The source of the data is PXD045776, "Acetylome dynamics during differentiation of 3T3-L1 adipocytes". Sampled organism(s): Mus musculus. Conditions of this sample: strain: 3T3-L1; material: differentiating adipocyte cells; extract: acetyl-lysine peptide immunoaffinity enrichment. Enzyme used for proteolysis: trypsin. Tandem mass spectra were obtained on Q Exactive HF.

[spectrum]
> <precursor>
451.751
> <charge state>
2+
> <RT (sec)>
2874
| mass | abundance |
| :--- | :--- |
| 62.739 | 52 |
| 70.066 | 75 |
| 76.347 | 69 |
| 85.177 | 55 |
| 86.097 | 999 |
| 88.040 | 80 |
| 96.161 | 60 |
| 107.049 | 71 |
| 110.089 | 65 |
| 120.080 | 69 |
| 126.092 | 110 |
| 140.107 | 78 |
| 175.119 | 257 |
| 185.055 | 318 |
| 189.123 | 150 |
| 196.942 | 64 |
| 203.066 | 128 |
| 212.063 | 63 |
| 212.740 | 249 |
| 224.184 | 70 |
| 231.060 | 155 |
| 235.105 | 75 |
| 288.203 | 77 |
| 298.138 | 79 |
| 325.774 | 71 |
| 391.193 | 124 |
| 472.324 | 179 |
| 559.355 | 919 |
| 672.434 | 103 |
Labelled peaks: 175.119 = y1; 288.203 = y2; 472.324 = y3; 559.355 = y4; 672.434 = y5; 231.060 = b2; 88.040 = a1; 203.066 = a2; 86.097 = immonium L/I
Potential peptides:
1. DDISK[Propionyl]LR - 90%
Molecular formula: C38H67N11O14 | Bonds covered: 5 of 6 | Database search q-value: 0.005 | Organism: Mus musculus | Precursor neutral mass: 901.487 Da